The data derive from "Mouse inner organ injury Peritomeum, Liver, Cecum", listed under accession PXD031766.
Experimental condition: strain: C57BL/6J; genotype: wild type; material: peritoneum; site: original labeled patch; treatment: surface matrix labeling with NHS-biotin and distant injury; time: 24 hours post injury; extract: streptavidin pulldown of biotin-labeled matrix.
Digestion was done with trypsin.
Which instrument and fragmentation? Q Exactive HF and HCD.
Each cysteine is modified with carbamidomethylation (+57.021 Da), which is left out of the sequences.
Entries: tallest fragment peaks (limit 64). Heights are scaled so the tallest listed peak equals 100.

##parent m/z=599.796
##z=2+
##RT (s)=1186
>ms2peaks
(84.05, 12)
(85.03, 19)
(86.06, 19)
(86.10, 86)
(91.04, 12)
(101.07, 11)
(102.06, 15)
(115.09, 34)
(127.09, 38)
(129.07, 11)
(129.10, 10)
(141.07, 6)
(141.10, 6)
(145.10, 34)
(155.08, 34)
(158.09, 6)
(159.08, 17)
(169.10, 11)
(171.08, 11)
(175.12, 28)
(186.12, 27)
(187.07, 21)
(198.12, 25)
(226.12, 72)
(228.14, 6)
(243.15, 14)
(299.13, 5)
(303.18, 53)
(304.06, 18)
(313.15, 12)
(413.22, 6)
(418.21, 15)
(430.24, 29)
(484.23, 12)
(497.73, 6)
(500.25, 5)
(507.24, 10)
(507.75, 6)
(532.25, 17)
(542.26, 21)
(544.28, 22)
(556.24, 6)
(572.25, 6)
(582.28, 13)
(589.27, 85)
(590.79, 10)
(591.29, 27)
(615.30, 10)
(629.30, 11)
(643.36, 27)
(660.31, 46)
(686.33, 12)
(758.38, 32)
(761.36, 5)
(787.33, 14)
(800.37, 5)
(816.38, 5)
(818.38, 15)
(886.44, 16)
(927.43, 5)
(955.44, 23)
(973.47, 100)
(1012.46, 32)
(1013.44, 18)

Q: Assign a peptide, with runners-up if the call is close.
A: {"PQSQDVNPGTR": 0.99}

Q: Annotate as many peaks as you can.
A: y1 = 175.12; y4 = 430.24; y5 = 544.28; y6 = 643.36; y7 = 758.38; y8 = 886.44; y9 = 973.47; b2 = 226.12; b3 = 313.15; b5 = 556.24; y1-NH3 = 158.09; y4-NH3 = 413.22; y10-H2O 2+ = 542.26; a2 = 198.12; p-H2O 2+ = 590.79; p-NH3 2+ = 591.29; imm(Q-NH3) = 84.05; imm(Q) = 101.07

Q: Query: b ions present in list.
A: b2, b3 and b5.

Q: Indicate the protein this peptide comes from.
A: Titin (Ttn, A2ASS6), residues 5662 to 5672.

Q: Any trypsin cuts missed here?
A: Missed sites: 0.

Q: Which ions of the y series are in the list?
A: y1, y4, y5, y6, y7, y8 and y9.